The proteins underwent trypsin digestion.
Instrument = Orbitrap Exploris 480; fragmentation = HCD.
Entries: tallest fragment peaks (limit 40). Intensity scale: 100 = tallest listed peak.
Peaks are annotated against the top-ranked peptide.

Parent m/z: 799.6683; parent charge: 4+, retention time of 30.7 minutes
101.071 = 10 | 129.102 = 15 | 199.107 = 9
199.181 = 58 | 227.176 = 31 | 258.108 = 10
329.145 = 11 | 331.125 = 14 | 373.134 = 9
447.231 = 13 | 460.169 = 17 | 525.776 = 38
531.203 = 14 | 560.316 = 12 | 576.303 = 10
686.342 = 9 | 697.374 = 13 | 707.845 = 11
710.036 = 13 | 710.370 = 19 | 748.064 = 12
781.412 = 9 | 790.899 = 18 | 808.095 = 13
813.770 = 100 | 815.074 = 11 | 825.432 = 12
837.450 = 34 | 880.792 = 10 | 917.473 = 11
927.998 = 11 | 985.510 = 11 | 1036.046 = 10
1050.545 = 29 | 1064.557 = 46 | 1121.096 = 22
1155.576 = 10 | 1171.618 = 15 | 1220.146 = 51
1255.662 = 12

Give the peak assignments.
{"imm Q": 101.071, "internal-PT": 199.107, "a2": 199.181, "b2": 227.176, "internal-QE": 258.108, "internal-QEA": 329.145, "internal-SDQ": 331.125, "internal-DQE": 373.134, "y5": 447.231, "internal-SDQE": 460.169, "y11^2": 525.776, "y6": 560.316, "y12^2": 576.303, "b6": 686.342, "y7": 697.374, "y21^3": 710.036, "y21^3+i": 710.370, "y23^3": 781.412, "y24^3": 813.770, "y9": 825.432, "y25^3": 837.450, "y18^2": 927.998, "y19^2": 985.510, "y20^2": 1036.046, "y11": 1050.545, "y21^2": 1064.557, "y22^2": 1121.096, "y23^2": 1171.618, "y24^2": 1220.146, "y25^2": 1255.662}

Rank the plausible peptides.
LLSDQEAPTLGTDAYRLTVTPQGAHLASGGR 99%

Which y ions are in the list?
y5, y6, y7, y9, y11, y12, y18, y19, y20, y21, y22, y23, y24 and y25.

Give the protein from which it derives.
beta-N-acetylhexosaminidase (Amuc_2019, B2UP58), residues 58 to 88.

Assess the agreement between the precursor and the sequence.
Calculation gives m/z 799.6653, hence an error of +3.8 ppm.

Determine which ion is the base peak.
The ion y24^3 accounts for m/z 813.770: the last 24 residues (PTLGTDAYRLTVTPQGAHLASGGR), charge 3+.